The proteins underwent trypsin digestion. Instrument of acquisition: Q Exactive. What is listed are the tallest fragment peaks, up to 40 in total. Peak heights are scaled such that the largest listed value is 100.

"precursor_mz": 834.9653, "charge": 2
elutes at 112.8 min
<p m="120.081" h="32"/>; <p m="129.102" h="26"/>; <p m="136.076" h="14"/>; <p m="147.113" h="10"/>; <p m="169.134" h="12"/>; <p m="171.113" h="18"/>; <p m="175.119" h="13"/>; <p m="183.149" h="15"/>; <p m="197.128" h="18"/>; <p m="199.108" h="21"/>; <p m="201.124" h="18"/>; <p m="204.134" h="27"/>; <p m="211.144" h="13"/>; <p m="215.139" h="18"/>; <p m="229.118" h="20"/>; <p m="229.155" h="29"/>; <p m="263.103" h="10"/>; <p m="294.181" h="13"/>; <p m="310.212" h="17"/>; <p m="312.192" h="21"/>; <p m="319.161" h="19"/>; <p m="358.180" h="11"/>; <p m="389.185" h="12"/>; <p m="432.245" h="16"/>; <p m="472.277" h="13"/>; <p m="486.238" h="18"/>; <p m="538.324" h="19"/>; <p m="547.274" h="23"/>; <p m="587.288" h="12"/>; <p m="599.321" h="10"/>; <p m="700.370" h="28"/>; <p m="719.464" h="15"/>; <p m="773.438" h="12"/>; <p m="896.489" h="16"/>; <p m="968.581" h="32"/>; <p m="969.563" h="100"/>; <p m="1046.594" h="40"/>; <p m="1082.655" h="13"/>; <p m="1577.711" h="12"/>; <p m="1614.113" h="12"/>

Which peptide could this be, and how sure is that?
TPLM[Oxidation]QLPVLIDLN[Deamidated]GK [0.99]

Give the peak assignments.
147.113: y(1), 204.134: y(2), 319.161: y(3), 432.245: y(4), 547.274: y(5), 773.438: y(7), 969.563: y(9), 1082.655: y(10), 199.108: b(2), 312.192: b(3), 587.288: b(5), 700.370: b(6), 896.489: b(8), 129.102: y(1)-H2O, 294.181: b(3)-H2O, 171.113: a(2), 169.134: int PV-CO, 183.149: int PL-CO, 197.128: int PV, 201.124: int ID-CO, 211.144: int PL, 229.118: int ID, 310.212: int LPV, 358.180: int PLM[Oxidation], 389.185: int LM[Oxidation]Q, 486.238: int PLM[Oxidation]Q, 538.324: int PVLID, 599.321: int PLM[Oxidation]QL

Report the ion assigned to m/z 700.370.
The annotation at m/z 700.370 is b(6), which stands for the first 6 residues (TPLMQL), charge 1+.

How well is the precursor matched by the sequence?
The m/z should be 834.9657 in theory, so the error is -0.4 ppm.

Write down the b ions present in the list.
b2, b3, b5, b6 and b8.

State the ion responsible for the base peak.
m/z 969.563 = y(9); the last 9 residues (PVLIDLNGK), charge 1+.